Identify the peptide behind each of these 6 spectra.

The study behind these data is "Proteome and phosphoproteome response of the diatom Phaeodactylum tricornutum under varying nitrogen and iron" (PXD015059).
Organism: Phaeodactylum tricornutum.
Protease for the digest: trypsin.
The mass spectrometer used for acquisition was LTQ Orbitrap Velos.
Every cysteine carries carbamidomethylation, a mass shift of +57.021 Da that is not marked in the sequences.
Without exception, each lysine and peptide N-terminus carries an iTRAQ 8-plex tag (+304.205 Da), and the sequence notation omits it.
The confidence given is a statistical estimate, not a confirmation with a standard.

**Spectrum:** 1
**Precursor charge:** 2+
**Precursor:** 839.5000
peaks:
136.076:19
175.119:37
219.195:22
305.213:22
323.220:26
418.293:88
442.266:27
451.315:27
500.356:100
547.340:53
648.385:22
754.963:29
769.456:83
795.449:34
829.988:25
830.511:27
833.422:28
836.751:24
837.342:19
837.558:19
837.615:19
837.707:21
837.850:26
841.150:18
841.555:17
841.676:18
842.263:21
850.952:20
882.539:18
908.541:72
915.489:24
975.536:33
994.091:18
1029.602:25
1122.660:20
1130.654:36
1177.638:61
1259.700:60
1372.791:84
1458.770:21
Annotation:
m/z 175.119: y1
m/z 500.356: y4
m/z 769.456: y7
m/z 882.539: y8
m/z 1029.602: y9
m/z 1130.654: y10
m/z 1259.700: y11
m/z 418.293: b1
m/z 547.340: b2
m/z 648.385: b3
m/z 795.449: b4
m/z 908.541: b5
m/z 1177.638: b8
m/z 829.988: p-H2O^2+
m/z 305.213: cleaved tag
Ranked matches:
#1 LETFLPGDVIIR selected as M+1 (near certain, 99%)
Taxon: Phaeodactylum tricornutum; Observed mass: 1676.985 Da (M+1 peak)

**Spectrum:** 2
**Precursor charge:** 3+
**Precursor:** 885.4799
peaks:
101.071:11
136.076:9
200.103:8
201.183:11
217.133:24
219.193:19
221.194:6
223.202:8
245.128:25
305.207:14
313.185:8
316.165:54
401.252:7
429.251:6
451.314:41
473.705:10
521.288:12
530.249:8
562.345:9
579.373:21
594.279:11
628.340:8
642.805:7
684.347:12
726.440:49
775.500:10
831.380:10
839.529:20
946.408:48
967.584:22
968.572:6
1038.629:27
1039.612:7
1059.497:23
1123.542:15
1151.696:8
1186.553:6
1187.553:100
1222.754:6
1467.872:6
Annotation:
m/z 451.314: y1
m/z 579.373: y2
m/z 726.440: y3
m/z 839.529: y4
m/z 967.584: y5
m/z 1038.629: y6
m/z 1151.696: y7
m/z 1222.754: y8
m/z 521.288: b2
m/z 684.347: b3
m/z 831.380: b4
m/z 946.408: b5
m/z 1059.497: b6
m/z 1187.553: b7
m/z 562.345: y2-NH3
m/z 200.103: internal AQ
m/z 217.133: internal PF-CO
m/z 245.128: internal PF
m/z 313.185: internal IAQ
m/z 316.165: internal PFA
m/z 429.251: internal PFAI
m/z 628.340: internal PFAIAQ
m/z 101.071: Q immonium
m/z 136.076: Y immonium
Ranked matches:
#1 TDYM(+15.99)DLQPFAIAQLFQK selected as M+1 (near certain, 99%)
Taxon: Phaeodactylum tricornutum; Observed mass: 2653.418 Da (M+1 peak)

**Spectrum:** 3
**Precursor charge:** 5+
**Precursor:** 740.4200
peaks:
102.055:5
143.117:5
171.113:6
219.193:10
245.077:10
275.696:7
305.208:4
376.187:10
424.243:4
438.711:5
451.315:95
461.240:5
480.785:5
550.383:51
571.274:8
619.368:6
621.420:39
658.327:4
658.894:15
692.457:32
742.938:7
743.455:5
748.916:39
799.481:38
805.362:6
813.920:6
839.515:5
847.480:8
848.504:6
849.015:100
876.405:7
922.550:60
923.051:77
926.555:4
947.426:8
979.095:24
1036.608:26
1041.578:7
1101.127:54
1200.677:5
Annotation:
m/z 451.315: y1
m/z 550.383: y2
m/z 275.696: y2^2+
m/z 621.420: y3
m/z 692.457: y4
m/z 839.515: y5
m/z 926.555: y6
m/z 1041.578: y7
m/z 748.916: y12^2+
m/z 619.368: b4
m/z 847.480: b6
m/z 658.894: b10^2+
m/z 742.938: b12^2+
m/z 799.481: b13^2+
m/z 849.015: b14^2+
m/z 922.550: b15^2+
m/z 979.095: b16^2+
m/z 1036.608: b17^2+
m/z 1101.127: b18^2+
m/z 143.117: internal GL-CO
m/z 171.113: internal GL
m/z 245.077: internal DE
m/z 376.187: internal FLD
m/z 571.274: internal PTSGLD
m/z 102.055: E immonium
m/z 923.051: b15^2+ M+1
Ranked matches:
#1 ASVGVELVTRPALVFLDEPTSGLDSFAAVK selected as M+1 (near certain, 99%)
Taxon: Phaeodactylum tricornutum; Observed mass: 3697.064 Da (M+1 peak)

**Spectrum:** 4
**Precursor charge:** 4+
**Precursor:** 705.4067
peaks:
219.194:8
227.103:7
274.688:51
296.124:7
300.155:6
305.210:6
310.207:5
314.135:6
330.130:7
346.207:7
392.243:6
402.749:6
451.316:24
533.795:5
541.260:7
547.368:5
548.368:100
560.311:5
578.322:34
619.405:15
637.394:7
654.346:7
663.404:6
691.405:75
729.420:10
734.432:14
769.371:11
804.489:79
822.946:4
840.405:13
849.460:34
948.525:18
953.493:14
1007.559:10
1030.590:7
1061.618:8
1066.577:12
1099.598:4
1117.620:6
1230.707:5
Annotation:
m/z 451.316: y1
m/z 548.368: y2
m/z 274.688: y2^2+
m/z 619.405: y3
m/z 310.207: y3^2+
m/z 734.432: y4
m/z 849.460: y5
m/z 948.525: y6
m/z 1061.618: y7
m/z 1007.559: y16^2+
m/z 392.243: b1
m/z 578.322: b2
m/z 691.405: b3
m/z 804.489: b4
m/z 1030.590: b6
m/z 1117.620: b7
m/z 1230.707: b8
m/z 560.311: b2-H2O
m/z 1099.598: b7-H2O
m/z 663.404: a3
m/z 227.103: internal PE
m/z 296.124: internal PES-H2O
m/z 300.155: internal LDA
m/z 314.135: internal PES
m/z 330.130: internal VDD
m/z 541.260: internal PESLN
m/z 654.346: internal PESLNL
m/z 305.210: cleaved tag
Ranked matches:
#1 SWILPESLNLDALLVDDAPK selected as M+1 (near certain, 98%)
Taxon: Phaeodactylum tricornutum; Observed mass: 2817.598 Da (M+1 peak)

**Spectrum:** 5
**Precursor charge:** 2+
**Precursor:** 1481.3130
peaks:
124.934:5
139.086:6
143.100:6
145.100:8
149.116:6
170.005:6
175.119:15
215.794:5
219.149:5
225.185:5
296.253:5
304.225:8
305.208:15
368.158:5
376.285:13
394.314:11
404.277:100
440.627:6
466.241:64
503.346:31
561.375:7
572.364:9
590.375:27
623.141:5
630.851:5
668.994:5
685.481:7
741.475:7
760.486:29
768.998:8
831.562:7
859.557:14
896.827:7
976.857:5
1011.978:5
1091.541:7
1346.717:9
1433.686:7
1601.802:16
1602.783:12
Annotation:
m/z 175.119: y1
m/z 466.241: y3
m/z 1433.686: y12
m/z 1601.802: y14
m/z 404.277: b1
m/z 503.346: b2
m/z 590.375: b3
m/z 760.486: b5
m/z 859.557: b6
m/z 572.364: b3-H2O
m/z 376.285: a1
m/z 831.562: a6
Ranked matches:
#1 VVSLGVASGIATPALSAALSYFDQYR selected as M+1 (very likely, 90%)
Taxon: Phaeodactylum tricornutum; Observed mass: 2960.611 Da (M+1 peak)

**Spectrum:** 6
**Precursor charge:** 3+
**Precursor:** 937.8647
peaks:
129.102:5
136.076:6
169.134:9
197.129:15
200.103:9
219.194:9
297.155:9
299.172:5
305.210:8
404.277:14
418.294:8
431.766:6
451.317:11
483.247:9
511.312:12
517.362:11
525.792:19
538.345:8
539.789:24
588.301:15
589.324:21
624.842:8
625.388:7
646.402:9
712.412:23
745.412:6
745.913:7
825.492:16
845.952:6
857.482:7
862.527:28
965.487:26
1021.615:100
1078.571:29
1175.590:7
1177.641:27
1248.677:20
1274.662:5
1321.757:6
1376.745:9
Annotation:
m/z 451.317: y1
m/z 538.345: y2
m/z 712.412: y4
m/z 825.492: y5
m/z 1021.615: y7
m/z 511.312: y7^2+
m/z 1321.757: y10
m/z 404.277: b1
m/z 517.362: b2
m/z 646.402: b3
m/z 965.487: b6
m/z 1078.571: b7
m/z 1177.641: b8
m/z 1248.677: b9
m/z 1376.745: b10
m/z 169.134: internal VP-CO
m/z 197.129: internal VP
m/z 200.103: internal AQ
m/z 299.172: internal VAQ
m/z 305.210: cleaved tag
Ranked matches:
#1 VIEGM(+15.99)DIVAQLNSVPVISSSK selected as M+1 (near certain, 99%)
Taxon: Phaeodactylum tricornutum; Observed mass: 2810.572 Da (M+1 peak)